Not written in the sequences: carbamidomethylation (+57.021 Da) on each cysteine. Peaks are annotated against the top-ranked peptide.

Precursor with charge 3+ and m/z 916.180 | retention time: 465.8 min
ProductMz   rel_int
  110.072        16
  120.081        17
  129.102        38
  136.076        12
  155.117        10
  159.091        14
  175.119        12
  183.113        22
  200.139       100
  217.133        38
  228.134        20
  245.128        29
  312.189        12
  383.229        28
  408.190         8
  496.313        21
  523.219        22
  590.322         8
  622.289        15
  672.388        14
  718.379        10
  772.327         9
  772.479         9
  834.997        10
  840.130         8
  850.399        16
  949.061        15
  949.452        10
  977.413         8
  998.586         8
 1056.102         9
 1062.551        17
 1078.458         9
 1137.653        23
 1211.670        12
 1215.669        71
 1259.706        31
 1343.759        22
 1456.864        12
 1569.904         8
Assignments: imm F (120.081), imm Y (136.076), y1 (175.119), a2 (200.139), internal PF-CO (217.133), b2 (228.134), internal PF (245.128), internal PFY (408.190), internal PFYD (523.219), y5 (590.322), internal PFYDV (622.289), y12++ (672.388), y6 (718.379), y15++ (834.997), y22+++ (840.130), y17++ (949.061), y18++ (998.586), y19++ (1056.102), y20++ (1137.653), y11 (1215.669), y22++ (1259.706), y12 (1343.759), y13 (1456.864), y14 (1569.904)
Sequences that fit: {"NLPFYDVLDVLIKPTSLVQSSIQR isolated at M+1": "90%"}
Modifications: none
Elemental formula: C126H205N31O37
Calculated monoisotopic mass: 2744.5113 Da
Share of listed intensity explained: 68%
Bond coverage: 13 of 23
Species: Homo sapiens
Measured neutral mass: 2745.518 Da (M+1 peak)
Residues whose order the peaks leave open: N1-L2, P3-F4, L8-D9, P14-V18, S20-Q23

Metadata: The sample derives from Homo sapiens. Sample details: material: ejaculated spermatozoa. Cleaved with trypsin. Fragment ions were generated by HCD.